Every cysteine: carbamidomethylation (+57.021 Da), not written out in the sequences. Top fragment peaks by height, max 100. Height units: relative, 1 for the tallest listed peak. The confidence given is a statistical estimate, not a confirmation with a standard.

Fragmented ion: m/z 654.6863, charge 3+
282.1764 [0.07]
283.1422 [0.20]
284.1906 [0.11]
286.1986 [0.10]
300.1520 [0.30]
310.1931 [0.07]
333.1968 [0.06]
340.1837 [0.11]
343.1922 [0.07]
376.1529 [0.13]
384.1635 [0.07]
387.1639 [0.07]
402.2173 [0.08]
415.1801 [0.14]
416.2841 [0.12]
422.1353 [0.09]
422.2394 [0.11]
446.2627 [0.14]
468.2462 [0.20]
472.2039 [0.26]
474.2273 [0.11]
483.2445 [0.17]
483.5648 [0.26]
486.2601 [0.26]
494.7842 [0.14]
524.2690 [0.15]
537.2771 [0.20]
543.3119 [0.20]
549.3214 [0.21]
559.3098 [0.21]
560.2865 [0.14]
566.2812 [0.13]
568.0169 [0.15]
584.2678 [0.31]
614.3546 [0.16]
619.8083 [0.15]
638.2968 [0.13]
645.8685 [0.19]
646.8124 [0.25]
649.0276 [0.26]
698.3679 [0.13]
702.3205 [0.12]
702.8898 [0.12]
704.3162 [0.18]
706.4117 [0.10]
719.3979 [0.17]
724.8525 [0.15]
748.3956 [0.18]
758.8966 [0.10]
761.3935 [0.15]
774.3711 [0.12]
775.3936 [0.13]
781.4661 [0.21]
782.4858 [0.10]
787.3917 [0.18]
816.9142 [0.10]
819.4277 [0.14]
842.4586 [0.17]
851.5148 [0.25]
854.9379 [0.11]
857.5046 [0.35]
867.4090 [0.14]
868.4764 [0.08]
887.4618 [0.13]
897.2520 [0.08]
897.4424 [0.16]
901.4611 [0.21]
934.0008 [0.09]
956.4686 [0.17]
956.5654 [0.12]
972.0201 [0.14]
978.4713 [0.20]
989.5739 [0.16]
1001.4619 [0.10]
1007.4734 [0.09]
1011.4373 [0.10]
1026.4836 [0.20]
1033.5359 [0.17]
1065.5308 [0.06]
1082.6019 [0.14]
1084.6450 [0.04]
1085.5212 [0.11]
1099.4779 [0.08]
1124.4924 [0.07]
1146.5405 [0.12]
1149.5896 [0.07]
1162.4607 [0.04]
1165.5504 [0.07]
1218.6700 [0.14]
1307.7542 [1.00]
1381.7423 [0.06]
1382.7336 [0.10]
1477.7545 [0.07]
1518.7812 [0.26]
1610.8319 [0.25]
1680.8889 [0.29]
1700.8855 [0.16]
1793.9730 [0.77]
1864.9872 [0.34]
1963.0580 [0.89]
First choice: PALADIYTEHAHQVVVAK
Est. probability: 99%
Modified residues: none
Monoisotopic mass: 1961.0371 Da
Precursor mass error: +0.0 ppm
Intensity explained: 17%
Backbone bonds with an ion: 10 of 17
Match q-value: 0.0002
Source protein: WD repeat-containing protein 1 (WDR1, O75083)
Protein positions: 48-65
Organism: Homo sapiens
Precursor neutral mass: 1961.037 Da
Order not shown by the fragments: A4-D5, A11-V14, V15-K18
Fragment matches:
| m/z | ion |
|---|---|
| 1793.9730 | y(16) |
| 1864.9872 | y(17) |
| 1680.8889 | y(15) |
| 851.5148 | y(8) |
| 559.3098 | y(10)²⁺ |
| 468.2462 | b(5) |
| 956.4686 | b(9)-H2O |
| 494.7842 | y(9)²⁺ |
| 1218.6700 | y(11) |
| 416.2841 | y(4) |
| 1477.7545 | y(13)-NH3 |
| 282.1764 | b(3) |
| 1381.7423 | y(12) |

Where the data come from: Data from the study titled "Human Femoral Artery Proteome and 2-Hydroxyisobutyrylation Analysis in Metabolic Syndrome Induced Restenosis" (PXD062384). The analysed material came from Homo sapiens. The proteins underwent trypsin digestion. Instrument: timsTOF Pro. Charge deconvolution was applied to those fragments whose charge was readable.